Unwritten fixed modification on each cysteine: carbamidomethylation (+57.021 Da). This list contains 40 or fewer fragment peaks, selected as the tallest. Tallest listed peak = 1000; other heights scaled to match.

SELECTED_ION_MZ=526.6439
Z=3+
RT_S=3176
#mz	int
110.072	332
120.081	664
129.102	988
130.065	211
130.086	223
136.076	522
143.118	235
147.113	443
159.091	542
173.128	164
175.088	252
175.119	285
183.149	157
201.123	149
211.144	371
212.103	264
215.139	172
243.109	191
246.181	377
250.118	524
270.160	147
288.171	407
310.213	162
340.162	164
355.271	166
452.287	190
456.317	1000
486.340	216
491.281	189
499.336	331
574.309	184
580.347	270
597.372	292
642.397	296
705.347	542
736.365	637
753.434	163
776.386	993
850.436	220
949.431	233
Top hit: KLLNQPNQWPLVK
Estimated probability: 0.99
Alternatives: n/a
Molecular formula: C74H120N20O18 | Backbone bonds with an ion: 6 of 12 | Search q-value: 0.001 | Protein: Junction plakoglobin (JUP, P14923) | Species: Homo sapiens
Marked peaks: y4 456.317, y1-H2O 129.102, imm(W) 159.091, y1 147.113, y2 246.181, y5 642.397, b5 597.372, b5-NH3 580.347, y1-NH3 130.086, b4-NH3 452.287, y8^2 491.281, b3 355.271, int NQP 340.162, y6-NH3 753.434, int PLV 310.213

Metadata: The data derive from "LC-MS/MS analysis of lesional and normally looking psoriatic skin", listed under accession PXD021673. The specimen is from Homo sapiens. Recorded for this sample: material: healthy skin; clinical group: healthy volunteer. Digestion was done with trypsin. Setup: Q Exactive, HCD.